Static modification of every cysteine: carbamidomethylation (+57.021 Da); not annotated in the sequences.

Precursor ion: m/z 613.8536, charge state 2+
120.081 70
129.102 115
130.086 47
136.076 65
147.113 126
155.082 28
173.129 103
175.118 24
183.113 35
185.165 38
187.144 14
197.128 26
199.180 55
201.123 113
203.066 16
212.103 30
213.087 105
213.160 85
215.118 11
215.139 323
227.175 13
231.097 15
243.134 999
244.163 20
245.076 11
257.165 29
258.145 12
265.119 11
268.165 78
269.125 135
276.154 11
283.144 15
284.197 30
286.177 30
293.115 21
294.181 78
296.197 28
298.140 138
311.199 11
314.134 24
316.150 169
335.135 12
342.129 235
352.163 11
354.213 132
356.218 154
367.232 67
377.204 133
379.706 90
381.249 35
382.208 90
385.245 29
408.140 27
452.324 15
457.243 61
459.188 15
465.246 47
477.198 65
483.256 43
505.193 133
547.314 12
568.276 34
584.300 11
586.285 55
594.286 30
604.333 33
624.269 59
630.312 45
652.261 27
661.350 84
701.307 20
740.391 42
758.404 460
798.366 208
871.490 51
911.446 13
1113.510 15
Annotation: y(1)-H2O+ 129.102; y(1)-NH3+ 130.086; y(1)+ 147.113; internal PG 155.082; internal IL-CO 199.180; internal PGG 212.103; internal TE-H2O 213.087; a(2)+ 215.139; internal IL 227.175; internal TE 231.097; b(2)+ 243.134; y(2)-H2O+ 258.145; internal LPG 268.165; internal PGGG 269.125; y(2)+ 276.154; b(3)+ 356.218; y(3)+ 377.204; y(8)++ 379.706; internal ILPG 381.249; internal PGGGI 382.208; internal PGGGIT 483.256; y(5)+ 547.314; y(6)+ 604.333; y(7)+ 661.350; y(8)-H2O+ 740.391; y(8)+ 758.404; y(9)+ 871.490
Likeliest peptide: IEILPGGGITEK (99%)
Chemical formula: C55H95N13O18; Monoisotopic mass: 1225.6918 Da; Error: +0.7 ppm; Intensity explained: 56%; Backbone bonds with an ion: 9 of 11; Taxon: Treponema denticola
Probably co-isolated: ISDIPDEYFK (2+), giving b(2)+ 201.123; y(2)+ 294.181; b(3)+ 316.150; y(3)+ 457.243; y(4)+ 586.285; y(6)+ 798.366; y(7)+ 911.446; y(9)+ 1113.510

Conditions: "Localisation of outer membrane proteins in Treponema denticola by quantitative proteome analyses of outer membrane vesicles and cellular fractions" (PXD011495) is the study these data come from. The origin of the sample is Treponema denticola ATCC 35405. Sample details: strain: ATCC 35405. Digestion enzyme: trypsin. The experiment used Q Exactive as its mass spectrometer.